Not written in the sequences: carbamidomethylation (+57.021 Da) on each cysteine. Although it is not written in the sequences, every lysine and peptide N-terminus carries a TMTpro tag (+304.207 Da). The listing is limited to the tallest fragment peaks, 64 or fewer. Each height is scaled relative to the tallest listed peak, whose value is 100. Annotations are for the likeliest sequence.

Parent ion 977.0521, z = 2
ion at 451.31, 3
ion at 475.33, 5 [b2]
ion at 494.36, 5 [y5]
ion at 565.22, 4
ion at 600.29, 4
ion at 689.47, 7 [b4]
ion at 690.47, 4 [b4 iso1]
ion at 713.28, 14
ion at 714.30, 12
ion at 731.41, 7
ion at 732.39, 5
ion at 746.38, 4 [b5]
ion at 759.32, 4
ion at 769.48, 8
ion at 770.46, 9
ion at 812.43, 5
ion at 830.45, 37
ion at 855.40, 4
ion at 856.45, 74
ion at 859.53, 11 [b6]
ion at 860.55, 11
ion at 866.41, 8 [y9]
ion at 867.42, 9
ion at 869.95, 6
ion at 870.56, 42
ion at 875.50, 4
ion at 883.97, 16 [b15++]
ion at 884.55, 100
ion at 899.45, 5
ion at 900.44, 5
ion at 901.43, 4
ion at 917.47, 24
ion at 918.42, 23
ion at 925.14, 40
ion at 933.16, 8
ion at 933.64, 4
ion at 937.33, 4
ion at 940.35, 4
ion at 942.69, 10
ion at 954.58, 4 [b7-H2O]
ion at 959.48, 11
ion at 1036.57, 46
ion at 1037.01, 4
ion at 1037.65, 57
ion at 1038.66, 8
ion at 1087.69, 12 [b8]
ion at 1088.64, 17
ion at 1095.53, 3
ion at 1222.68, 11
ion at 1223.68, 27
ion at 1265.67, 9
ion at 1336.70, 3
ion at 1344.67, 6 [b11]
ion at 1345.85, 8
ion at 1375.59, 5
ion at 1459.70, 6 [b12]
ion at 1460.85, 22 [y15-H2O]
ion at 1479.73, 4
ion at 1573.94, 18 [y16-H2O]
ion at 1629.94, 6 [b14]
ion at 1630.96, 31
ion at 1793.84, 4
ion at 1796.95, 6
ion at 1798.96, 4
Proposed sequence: GITIGILDSGIDLGHPA
Probability: 80%
Other candidates: none

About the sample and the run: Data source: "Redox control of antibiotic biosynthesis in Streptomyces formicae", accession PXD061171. Material from Streptomyces formicae was analysed. The sample: material: whole-cell biomass; medium: SFM agar; time: 5 days growth. Digestion: trypsin. Acquisition details: instrument Orbitrap Eclipse, fragmentation CID. MS2 resolution: low (0.5 m/z tolerance).